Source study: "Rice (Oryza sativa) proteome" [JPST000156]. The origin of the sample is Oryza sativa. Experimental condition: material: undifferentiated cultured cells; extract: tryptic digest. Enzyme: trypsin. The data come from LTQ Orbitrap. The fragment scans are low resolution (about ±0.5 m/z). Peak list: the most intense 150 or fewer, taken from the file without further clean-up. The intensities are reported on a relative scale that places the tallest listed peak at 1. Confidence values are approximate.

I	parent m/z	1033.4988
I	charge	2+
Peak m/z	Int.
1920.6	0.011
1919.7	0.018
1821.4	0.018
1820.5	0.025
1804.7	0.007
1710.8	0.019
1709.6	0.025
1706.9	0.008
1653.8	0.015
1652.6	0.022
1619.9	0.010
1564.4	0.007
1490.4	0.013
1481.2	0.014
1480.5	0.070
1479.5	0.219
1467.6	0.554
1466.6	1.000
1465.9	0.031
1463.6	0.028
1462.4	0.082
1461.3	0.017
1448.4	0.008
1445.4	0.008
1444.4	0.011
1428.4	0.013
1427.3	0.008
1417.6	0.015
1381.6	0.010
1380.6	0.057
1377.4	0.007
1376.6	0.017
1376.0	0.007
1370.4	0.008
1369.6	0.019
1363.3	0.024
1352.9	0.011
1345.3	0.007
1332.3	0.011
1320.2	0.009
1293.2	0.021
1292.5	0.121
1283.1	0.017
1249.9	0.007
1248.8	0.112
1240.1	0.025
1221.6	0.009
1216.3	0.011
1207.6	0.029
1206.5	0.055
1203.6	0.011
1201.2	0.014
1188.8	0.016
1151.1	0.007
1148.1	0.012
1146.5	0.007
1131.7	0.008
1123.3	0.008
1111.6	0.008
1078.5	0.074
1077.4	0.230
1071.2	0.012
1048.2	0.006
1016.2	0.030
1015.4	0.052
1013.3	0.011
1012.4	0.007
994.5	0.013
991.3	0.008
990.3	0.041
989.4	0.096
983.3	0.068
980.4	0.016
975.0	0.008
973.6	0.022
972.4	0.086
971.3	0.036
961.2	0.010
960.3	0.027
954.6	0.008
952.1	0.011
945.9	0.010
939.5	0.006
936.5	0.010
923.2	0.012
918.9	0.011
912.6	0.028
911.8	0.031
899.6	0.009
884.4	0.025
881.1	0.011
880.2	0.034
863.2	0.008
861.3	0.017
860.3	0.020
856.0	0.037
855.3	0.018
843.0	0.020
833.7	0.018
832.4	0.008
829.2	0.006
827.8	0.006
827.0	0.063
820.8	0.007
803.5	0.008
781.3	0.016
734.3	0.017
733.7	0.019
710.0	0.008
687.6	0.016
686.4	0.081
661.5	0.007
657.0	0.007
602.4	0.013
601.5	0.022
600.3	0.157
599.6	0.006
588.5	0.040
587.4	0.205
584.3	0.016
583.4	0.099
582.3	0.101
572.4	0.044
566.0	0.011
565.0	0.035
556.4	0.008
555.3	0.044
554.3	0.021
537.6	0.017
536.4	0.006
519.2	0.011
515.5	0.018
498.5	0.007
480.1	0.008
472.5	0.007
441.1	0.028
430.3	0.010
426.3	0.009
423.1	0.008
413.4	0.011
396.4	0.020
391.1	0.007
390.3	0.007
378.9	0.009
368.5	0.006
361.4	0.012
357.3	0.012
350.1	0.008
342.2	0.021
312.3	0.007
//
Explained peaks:
587.4: y5
686.4: y6 +V
1077.4: y9 +PFF
1206.5: y10 +E
1466.6: y12 +PY
1652.6: y13 +W
827.0: y13++
1709.6: y14 +G
911.8: y15++ +L
600.3: b5
860.3: b7 +PY
989.4: b8 +E
1380.6: b11 +PFF
1479.5: b12 +V
582.3: b5-H2O
971.3: b8-H2O
972.4: b8-NH3
1462.4: b12-NH3
572.4: a5
588.5: y5 13C
601.5: b5 13C
973.6: b8-NH3 13C
990.3: b8 13C
1078.5: y9 13C
1207.6: y10 13C
1381.6: b11 13C
1467.6: y12 13C
1480.5: b12 13C
1710.8: y14 13C
Possible identities: {"ENLGWPYEPFFVPEDVK": "99%"}
Formula: C100H136N20O28
Precursor mass error: -0.1 ppm